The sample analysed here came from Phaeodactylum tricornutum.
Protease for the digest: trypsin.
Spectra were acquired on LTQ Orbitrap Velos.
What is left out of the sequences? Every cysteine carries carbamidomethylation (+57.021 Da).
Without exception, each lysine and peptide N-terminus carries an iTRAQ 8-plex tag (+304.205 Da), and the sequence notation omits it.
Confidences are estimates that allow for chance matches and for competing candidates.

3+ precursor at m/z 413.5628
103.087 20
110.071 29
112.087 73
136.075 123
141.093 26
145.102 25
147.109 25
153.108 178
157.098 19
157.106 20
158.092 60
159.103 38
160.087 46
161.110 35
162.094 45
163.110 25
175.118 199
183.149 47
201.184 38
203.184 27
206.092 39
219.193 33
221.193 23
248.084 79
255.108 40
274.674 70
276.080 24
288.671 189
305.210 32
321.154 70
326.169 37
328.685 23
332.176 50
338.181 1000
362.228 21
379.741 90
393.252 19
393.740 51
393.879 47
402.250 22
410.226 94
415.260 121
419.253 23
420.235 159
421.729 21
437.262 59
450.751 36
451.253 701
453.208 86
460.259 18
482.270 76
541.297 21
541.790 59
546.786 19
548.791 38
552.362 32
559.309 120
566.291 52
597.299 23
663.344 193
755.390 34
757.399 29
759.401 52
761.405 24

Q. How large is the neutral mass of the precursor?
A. In daltons, 1237.667, from (m/z − 1.00728) × 3.

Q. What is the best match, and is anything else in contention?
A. DRPIDYR (0.99)

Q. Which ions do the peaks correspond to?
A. Imm-R-NH3 112.087 | Imm-Y 136.075 | y1-H2O 157.106 | y1-NH3 158.092 | y1 175.118 | b2++ 288.671 | intact tag 305.210 | y2-NH3 321.154 | int. PID 326.169 | b3-NH3++ 328.685 | y5++ 332.176 | y2 338.181 | b4++ 393.740 | y6++ 410.226 | b1 420.235 | b5++ 451.253 | y3 453.208 | int. RPID 482.270 | b2-NH3 559.309 | y4 566.291 | y5 663.344

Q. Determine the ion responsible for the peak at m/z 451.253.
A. Ion: b5++. m/z: 451.253. Corresponds to the first 5 residues (DRPID), charge 2+.